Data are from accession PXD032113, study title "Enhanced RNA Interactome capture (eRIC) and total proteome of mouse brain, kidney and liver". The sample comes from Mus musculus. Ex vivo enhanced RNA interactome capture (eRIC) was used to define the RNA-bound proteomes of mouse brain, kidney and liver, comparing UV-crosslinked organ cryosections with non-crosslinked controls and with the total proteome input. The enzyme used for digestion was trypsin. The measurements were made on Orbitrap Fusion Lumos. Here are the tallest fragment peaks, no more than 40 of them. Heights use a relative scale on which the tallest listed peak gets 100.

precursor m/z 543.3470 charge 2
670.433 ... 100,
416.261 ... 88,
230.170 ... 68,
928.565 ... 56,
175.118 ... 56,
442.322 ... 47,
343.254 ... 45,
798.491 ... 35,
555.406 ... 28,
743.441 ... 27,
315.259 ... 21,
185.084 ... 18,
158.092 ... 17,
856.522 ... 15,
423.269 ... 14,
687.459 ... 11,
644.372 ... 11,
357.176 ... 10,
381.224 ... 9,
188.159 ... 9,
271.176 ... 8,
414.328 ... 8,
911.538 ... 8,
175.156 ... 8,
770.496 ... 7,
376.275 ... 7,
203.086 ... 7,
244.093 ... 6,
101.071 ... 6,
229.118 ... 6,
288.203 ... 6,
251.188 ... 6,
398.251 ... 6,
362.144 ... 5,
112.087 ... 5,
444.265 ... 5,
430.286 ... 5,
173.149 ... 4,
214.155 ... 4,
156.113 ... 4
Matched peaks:
* 101.071 = imm Q
* 112.087 = imm R-NH3
* 158.092 = y1-NH3
* 175.118 = y1
* 229.118 = internal-LD
* 230.170 = whole tag
* 244.093 = internal-DQ
* 271.176 = y2-NH3
* 288.203 = y2
* 315.259 = a1
* 343.254 = b1
* 357.176 = internal-LDQ
* 398.251 = y3-H2O
* 414.328 = a2
* 416.261 = y3
* 442.322 = b2
* 555.406 = b3
* 644.372 = y5
* 670.433 = b4
* 743.441 = y6
* 770.496 = a5
* 798.491 = b5
Leading candidate: (+229.16)-LVLDQLR (very strong, 99%)
Molecular formula: C46[13C]4H89N12[15N]O13 | Calculated mass: 1084.6807 Da | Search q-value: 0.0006 | Order taken from the database: none